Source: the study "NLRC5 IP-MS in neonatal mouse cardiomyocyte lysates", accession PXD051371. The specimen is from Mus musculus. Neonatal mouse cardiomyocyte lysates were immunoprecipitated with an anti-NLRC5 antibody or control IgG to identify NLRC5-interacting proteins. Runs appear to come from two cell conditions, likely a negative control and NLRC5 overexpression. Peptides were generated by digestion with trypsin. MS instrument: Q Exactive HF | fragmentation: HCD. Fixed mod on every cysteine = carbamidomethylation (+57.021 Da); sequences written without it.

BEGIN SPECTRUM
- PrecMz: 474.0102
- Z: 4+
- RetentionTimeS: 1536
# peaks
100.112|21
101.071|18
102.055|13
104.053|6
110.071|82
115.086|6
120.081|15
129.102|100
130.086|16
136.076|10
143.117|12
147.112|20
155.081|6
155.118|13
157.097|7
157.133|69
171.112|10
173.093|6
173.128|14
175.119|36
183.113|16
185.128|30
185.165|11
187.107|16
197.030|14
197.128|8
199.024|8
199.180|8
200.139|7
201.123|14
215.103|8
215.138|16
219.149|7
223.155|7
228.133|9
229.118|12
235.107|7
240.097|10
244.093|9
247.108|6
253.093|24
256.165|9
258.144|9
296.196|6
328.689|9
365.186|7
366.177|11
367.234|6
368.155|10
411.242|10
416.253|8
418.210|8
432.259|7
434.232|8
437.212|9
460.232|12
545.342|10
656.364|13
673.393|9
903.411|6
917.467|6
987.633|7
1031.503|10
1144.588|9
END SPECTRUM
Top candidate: KALAIDHLNEDQLREK [confident]
Mods: none
Elemental formula: C81H137N25O27
Calculated mass: 1892.0116 Da
Precursor mass error: +0.1 ppm
Source protein: Troponin T, cardiac muscle (Tnnt2, P50752)
Location: 230-245
Peak identities: y1+ 147.112 | y3+ 432.259 | y4+ 545.342 | y5+ 673.393 | y7+ 917.467 | y8+ 1031.503 | y9+ 1144.588 | b2+ 200.139 | y1-H2O+ 129.102 | y1-NH3+ 130.086 | y2-H2O+ 258.144 | y5-NH3+ 656.364 | y5-NH3++ 328.689 | b2-NH3+ 183.113 | b3-NH3+ 296.196 | b4-NH3+ 367.234 | int. ALA 256.165 | int. IDH 366.177 | int. AIDH 437.212 | Q immonium 101.071 | E immonium 102.055 | H immonium 110.071